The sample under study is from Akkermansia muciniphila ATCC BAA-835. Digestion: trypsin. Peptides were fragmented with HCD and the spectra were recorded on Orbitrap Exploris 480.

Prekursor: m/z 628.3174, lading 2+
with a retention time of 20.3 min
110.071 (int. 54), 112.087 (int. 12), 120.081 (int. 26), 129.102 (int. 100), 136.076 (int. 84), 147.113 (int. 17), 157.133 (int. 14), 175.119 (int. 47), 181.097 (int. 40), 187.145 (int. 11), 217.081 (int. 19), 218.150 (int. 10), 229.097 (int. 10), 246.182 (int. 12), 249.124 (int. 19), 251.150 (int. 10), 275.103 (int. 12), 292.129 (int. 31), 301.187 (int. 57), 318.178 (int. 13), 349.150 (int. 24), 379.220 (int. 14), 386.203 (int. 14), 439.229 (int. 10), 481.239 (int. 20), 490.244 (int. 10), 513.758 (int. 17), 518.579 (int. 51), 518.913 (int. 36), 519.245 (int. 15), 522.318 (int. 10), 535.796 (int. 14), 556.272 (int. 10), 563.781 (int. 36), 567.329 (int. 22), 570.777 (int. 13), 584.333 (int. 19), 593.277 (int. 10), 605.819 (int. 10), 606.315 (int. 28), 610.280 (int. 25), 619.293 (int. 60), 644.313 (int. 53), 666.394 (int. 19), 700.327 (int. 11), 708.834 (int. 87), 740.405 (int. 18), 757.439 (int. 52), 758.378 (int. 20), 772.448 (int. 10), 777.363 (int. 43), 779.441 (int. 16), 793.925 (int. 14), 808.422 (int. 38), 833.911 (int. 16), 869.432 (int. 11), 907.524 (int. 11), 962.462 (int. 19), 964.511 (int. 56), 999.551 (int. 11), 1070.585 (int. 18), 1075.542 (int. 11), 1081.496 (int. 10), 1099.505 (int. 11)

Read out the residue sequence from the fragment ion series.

For precursor m/z 628.3174 and charge 2+: neutral mass 1254.620 Da.

Take water plus a proton (19.018) as the start and read the y series from the C-terminus:
y1 147.113: +128.095 = K
y3 318.178: +171.065 = maybe G + N; order not shown
y4 481.239: +163.061 = Y
y5 610.280: +129.041 = E
y7 808.422: +198.142 = tentatively V + V
y? 964.511: +156.089 = maybe R, or G + V; order not shown
Remainder from the last y ion to MH+: 291.12 = maybe Q + Y; order not shown

b ions read from the N-terminal end; the starting point is a proton (1.007):
b2 292.129: +291.122 = maybe Q + Y; order not shown
b3 349.150: +57.021 = G

Given the precursor mass, the b ion at 349.150 and the y ion at 808.422 break bonds that are 99.06 apart: V

The steps fix [291.122]GV[198.142]EY[171.065]K, where a mass stands for residues that they leave open.

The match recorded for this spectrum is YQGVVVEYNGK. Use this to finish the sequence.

YQ weighs 291.122, for the gap of 291.122.
VV weighs 198.137, for the gap of 198.142.
NG weighs 171.064, for the gap of 171.065.
Whole peptide: calculated 1254.624 Da, measured 1254.620.

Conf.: secure
Identified fragments: 129.102 is y1-H2O, 136.076 is imm. Y, 964.511 is y9, 808.422 is y7, 292.129 is b2, 610.280 is y5, 349.150 is b3, 758.378 is b7-NH3, 481.239 is y4, 147.113 is y1, 318.178 is y3, 275.103 is b2-NH3, 1075.542 is y10-NH3